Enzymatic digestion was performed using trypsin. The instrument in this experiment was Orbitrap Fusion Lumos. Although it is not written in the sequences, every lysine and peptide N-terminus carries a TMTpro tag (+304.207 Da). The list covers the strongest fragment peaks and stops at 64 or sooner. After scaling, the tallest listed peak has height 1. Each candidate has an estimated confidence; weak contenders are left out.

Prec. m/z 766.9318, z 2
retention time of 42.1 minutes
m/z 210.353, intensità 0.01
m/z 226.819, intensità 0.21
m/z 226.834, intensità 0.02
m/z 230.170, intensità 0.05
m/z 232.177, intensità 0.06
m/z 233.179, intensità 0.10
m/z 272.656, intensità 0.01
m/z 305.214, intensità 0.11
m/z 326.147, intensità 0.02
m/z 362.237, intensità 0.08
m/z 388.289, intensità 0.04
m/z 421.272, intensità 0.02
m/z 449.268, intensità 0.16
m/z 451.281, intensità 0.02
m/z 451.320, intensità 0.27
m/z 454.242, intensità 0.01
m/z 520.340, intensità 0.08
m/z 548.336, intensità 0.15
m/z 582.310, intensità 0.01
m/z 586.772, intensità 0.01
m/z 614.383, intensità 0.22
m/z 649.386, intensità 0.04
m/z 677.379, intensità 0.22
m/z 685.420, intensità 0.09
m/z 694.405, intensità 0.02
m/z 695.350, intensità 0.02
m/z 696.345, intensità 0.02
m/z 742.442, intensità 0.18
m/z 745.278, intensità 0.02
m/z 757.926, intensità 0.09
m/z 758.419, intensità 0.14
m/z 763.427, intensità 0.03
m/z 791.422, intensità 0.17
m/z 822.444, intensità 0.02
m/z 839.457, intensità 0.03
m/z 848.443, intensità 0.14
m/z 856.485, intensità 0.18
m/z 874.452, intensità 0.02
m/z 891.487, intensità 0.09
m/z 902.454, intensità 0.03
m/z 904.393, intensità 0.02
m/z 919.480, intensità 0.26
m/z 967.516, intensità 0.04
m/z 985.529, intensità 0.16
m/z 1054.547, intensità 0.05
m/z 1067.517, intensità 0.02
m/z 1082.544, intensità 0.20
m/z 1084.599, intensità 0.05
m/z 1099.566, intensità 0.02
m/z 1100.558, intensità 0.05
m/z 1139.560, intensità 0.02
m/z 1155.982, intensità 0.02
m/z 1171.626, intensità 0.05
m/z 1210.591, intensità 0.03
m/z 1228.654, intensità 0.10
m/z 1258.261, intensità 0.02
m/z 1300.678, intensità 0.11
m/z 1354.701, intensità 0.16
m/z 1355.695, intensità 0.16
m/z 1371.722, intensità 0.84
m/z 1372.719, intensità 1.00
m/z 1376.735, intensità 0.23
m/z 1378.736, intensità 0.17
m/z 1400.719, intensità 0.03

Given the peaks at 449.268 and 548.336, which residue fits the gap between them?
Delta = 99.068; match: valine (V) (residue mass 99.068).

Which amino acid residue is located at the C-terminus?
Lysine (K)

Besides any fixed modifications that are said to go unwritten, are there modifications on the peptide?
No, nothing to report.

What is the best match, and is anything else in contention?
#1 GSVENGAYK	0.99

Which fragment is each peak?
451.320: y1
919.480: b7
614.383: y2
677.379: b4
1082.544: b8
856.485: y5
742.442: y4
791.422: b5
449.268: b2
985.529: y6
548.336: b3
758.419: precursor-NH3++
848.443: b6
305.214: whole tag
685.420: y3
757.926: precursor-H2O++
891.487: a7
362.237: b1
520.340: a3
1054.547: a8
1084.599: y7
1171.626: y8
967.516: y6-H2O
649.386: a4
763.427: a5
839.457: y5-NH3
902.454: b7-NH3
421.272: a2

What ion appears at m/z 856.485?
For m/z 856.485, the assignment is y5: the last 5 residues (NGAYK), charge 1+.

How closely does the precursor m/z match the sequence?
Taking 766.9319 as the calculated m/z, the error equals -0.1 ppm.